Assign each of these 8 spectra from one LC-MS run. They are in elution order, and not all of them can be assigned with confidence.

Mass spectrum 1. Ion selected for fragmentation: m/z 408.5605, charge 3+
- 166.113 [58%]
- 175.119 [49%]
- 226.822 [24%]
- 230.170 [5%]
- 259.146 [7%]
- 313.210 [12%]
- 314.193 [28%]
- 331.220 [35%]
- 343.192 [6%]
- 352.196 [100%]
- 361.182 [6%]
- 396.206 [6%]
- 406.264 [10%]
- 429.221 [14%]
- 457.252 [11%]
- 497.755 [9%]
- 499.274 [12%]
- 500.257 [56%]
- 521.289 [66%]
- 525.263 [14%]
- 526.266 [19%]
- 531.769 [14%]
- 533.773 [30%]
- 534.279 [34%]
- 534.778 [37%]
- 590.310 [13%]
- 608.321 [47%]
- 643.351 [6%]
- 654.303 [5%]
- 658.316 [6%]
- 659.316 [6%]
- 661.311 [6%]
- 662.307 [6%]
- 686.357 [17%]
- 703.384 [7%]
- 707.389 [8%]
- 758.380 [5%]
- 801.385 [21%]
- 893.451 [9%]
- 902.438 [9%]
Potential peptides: {"(tmtpro)-TDSVAN(deam)RR": "99%"}
Precursor mass error: +0.5 ppm; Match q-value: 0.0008; Order not fixed by the main ion series: A5-N6
Annotated peaks: 166.113 [y2++], 175.119 [y1], 259.146 [y4++], 313.210 [y2-H2O], 314.193 [y2-NH3], 331.220 [y2], 343.192 [y6-H2O++], 352.196 [y6++], 406.264 [b1], 429.221 [y3-NH3], 499.274 [y4-H2O], 500.257 [y4-NH3], 521.289 [b2], 590.310 [b3-H2O], 608.321 [b3], 686.357 [y6-NH3], 703.384 [y6], 707.389 [b4], 801.385 [y7-NH3], 893.451 [b6]

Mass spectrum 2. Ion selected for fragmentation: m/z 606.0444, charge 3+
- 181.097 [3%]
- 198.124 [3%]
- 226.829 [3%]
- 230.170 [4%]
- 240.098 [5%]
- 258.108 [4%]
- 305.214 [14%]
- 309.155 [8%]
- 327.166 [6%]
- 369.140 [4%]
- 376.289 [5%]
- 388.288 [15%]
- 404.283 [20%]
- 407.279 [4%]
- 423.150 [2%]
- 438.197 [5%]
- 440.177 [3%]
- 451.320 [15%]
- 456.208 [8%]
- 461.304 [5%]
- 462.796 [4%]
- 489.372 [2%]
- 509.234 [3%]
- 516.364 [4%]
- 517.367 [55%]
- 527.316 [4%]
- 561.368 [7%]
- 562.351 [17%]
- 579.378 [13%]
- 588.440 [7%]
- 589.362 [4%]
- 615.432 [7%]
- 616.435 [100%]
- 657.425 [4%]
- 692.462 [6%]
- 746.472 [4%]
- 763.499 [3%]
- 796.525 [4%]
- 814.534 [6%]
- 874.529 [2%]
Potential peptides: {"(tmtpro)-VLVPTQE(-h2o)AIQK(tmtpro)": "55%", "(tmtpro)-VLVPT(-h2o)QEAIQK(tmtpro)": "25%"}
Annotated peaks for the first candidate: 240.098 [int QE(-h2o)], 305.214 [intact tag], 309.155 [int PTQ-H2O], 327.166 [int PTQ], 376.289 [a1], 404.283 [b1], 438.197 [int PTQE(-h2o)], 451.320 [y1], 489.372 [a2], 509.234 [int PTQE(-h2o)A], 517.367 [b2], 561.368 [y2-H2O], 562.351 [y2-NH3], 579.378 [y2], 588.440 [a3], 616.435 [b3], 692.462 [y3], 746.472 [y4-NH3], 763.499 [y4], 796.525 [b5-H2O], 814.534 [b5], 874.529 [y5]

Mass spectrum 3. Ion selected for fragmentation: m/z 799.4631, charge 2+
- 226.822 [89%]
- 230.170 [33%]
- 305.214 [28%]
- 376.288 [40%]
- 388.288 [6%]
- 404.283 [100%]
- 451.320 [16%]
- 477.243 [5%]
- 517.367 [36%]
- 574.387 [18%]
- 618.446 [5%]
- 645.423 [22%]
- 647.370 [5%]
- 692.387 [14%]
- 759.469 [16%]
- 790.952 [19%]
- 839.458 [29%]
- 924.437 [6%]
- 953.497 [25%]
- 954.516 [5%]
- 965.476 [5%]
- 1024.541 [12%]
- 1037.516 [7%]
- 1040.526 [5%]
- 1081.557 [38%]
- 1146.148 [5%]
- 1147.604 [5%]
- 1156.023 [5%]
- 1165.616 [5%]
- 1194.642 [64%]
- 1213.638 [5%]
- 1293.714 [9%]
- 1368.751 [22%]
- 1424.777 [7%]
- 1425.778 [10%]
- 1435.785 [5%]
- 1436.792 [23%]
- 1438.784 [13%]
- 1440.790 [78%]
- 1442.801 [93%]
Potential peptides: {"(tmtpro)-VLGANFD(-h2o)GSK(tmtpro)": "60%", "(tmtpro)-VLGANFDGS(-h2o)K(tmtpro)": "30%"}
Annotated peaks for the first candidate: 305.214 [intact tag], 376.288 [a1], 404.283 [b1], 451.320 [y1], 517.367 [b2], 574.387 [b3], 645.423 [b4], 692.387 [y4], 759.469 [b5], 790.952 [p-NH3++], 839.458 [y5], 953.497 [y6], 1024.541 [y7], 1081.557 [y8], 1147.604 [b9], 1194.642 [y9]

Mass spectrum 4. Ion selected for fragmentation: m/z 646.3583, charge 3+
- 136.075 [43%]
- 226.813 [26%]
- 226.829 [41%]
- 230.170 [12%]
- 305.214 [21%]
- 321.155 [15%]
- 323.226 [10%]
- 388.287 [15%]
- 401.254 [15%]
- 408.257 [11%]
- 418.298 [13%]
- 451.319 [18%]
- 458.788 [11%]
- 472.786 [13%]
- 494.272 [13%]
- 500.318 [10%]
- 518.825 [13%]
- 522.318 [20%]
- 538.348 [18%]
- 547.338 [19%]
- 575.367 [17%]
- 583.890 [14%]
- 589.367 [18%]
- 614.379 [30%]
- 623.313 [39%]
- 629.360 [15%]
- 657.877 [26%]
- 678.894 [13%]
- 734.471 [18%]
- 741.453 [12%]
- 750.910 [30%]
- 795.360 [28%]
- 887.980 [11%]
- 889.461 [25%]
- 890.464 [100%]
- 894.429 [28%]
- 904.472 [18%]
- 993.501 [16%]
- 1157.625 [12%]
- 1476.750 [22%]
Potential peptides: {"(tmtpro)-RPLSWVVGDQ(deam)GVYR": "99%"}
Precursor mass error: +2.0 ppm; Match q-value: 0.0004; Order not fixed by the main ion series: P2-W5, G8-D9, V12-R14
Annotated peaks: 136.075 [imm. Y], 305.214 [intact tag], 321.155 [y2-NH3], 472.786 [b5++], 494.272 [y4], 522.318 [b6++], 623.313 [y5], 657.877 [b9++], 741.453 [b4-NH3], 750.910 [b11++], 795.360 [y7], 894.429 [y8], 993.501 [y9], 1476.750 [y13]

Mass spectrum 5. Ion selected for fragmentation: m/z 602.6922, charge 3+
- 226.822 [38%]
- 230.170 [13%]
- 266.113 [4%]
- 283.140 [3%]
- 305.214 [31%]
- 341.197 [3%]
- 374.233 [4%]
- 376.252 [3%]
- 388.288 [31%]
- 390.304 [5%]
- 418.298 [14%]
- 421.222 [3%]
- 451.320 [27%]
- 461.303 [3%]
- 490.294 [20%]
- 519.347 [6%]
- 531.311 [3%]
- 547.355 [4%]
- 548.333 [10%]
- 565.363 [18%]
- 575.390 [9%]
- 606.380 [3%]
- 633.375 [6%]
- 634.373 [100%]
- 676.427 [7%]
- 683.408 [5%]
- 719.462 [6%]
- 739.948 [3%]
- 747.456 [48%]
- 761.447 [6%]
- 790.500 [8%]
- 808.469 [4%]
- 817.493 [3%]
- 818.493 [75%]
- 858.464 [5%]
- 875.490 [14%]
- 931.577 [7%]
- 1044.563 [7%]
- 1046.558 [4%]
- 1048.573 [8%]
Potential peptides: {"(tmtpro)-LTDLAINN(-nh3)VNK(tmtpro)": "30%", "(tmtpro)-LTDLALNN(-nh3)VNK(tmtpro)": "30%", "(tmtpro)-LTDLAIN(-nh3)NVNK(tmtpro)": "10%"}
Annotated peaks for the first candidate: 305.214 [intact tag], 390.304 [a1], 418.298 [b1], 451.320 [y1], 519.347 [b2], 547.355 [y2-H2O], 548.333 [y2-NH3], 565.363 [y2], 606.380 [a3], 634.373 [b3], 719.462 [a4], 747.456 [b4], 761.447 [y4], 790.500 [a5], 818.493 [b5], 858.464 [y5-NH3], 875.490 [y5], 931.577 [b6]

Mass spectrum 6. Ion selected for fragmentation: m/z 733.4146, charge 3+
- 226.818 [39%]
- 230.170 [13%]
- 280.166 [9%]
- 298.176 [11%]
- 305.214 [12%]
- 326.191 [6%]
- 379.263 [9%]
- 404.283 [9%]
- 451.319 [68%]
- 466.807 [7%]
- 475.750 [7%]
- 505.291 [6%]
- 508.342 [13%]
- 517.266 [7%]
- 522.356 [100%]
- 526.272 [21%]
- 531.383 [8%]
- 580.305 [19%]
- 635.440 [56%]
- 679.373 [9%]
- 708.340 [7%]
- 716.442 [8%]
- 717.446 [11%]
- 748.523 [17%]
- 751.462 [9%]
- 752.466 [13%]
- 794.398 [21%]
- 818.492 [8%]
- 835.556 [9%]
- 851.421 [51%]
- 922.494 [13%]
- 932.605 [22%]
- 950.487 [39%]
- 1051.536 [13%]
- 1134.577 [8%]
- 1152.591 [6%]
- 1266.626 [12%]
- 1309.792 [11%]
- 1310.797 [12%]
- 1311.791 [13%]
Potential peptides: {"(tmtpro)-GW(diox)VDGVTTNPSLIAK(tmtpro)": "90%"}
Precursor mass error: -0.9 ppm; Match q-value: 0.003; Order not fixed by the main ion series: G1-W2
Annotated peaks: 280.166 [int PSL-H2O], 298.176 [int PSL], 305.214 [intact tag], 451.319 [y1], 466.807 [y6++], 522.356 [y2], 580.305 [b2], 635.440 [y3], 679.373 [b3], 748.523 [y4], 794.398 [b4], 835.556 [y5], 851.421 [b5], 922.494 [a6], 932.605 [y6], 950.487 [b6], 1051.536 [b7], 1134.577 [b8-H2O], 1152.591 [b8], 1266.626 [b9]

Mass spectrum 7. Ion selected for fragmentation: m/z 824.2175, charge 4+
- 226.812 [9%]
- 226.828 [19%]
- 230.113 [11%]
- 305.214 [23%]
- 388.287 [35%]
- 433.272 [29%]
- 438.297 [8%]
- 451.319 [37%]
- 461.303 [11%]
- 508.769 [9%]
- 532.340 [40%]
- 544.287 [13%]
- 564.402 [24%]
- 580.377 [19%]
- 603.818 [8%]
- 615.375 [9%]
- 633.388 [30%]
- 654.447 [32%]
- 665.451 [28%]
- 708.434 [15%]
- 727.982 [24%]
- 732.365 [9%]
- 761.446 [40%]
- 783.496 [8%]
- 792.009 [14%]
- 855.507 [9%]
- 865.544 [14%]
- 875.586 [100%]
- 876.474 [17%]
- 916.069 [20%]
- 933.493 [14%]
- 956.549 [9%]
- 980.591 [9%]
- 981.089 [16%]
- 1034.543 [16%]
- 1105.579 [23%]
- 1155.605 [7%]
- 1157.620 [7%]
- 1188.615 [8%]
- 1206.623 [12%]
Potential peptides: {"(tmtpro)-QVTQN(deam)GTATQETFQFK(tmtpro)PLTLK(tmtpro)": "98%"}
Precursor mass error: -2.4 ppm; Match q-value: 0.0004; Order not fixed by the main ion series: P17-L18
Annotated peaks: 230.113 [int TQ], 305.214 [intact tag], 433.272 [b1], 438.297 [y5++], 451.319 [y1], 532.340 [b2], 564.402 [y2], 580.377 [int FK(tmtpro)], 615.375 [b3-H2O], 633.388 [b3], 654.447 [y6++], 665.451 [y3], 708.434 [int QFK(tmtpro)], 727.982 [y7++], 761.446 [b4], 783.496 [y8-NH3++], 792.009 [y8++], 855.507 [int FQFK(tmtpro)], 865.544 [y9++], 875.586 [y5], 876.474 [b5], 916.069 [y10++], 933.493 [b6], 980.591 [y11++], 981.089 [y11++ M+1], 1034.543 [b7], 1105.579 [b8], 1188.615 [b9-H2O], 1206.623 [b9]

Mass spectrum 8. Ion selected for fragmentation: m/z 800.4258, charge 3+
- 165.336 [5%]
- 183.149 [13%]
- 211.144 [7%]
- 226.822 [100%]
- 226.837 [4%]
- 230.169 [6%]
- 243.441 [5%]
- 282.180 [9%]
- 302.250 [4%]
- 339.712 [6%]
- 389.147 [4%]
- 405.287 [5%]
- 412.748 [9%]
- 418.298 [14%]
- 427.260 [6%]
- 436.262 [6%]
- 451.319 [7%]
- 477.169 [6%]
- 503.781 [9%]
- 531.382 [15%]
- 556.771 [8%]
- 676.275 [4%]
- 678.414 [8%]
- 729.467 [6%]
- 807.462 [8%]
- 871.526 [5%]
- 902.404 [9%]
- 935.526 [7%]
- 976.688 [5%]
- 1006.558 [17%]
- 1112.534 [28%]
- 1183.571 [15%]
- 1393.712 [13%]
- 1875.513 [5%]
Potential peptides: {"(tmtpro)-ILM(ox)EQAPIAPIYQYTN(deam)GR": "60%", "(tmtpro)-ILM(ox)EQAPIAPIYQ(deam)YTNGR": "35%"}
Annotated peaks for the first candidate: 282.180 [int API], 418.298 [b1], 531.382 [b2], 556.771 [y9++], 678.414 [b3], 807.462 [b4], 871.526 [b5-CH4SO], 902.404 [y7], 935.526 [b5], 1006.558 [b6], 1112.534 [y9], 1183.571 [y10], 1393.712 [y12]

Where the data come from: Digest: trypsin. Analysis was carried out on Orbitrap Fusion Lumos.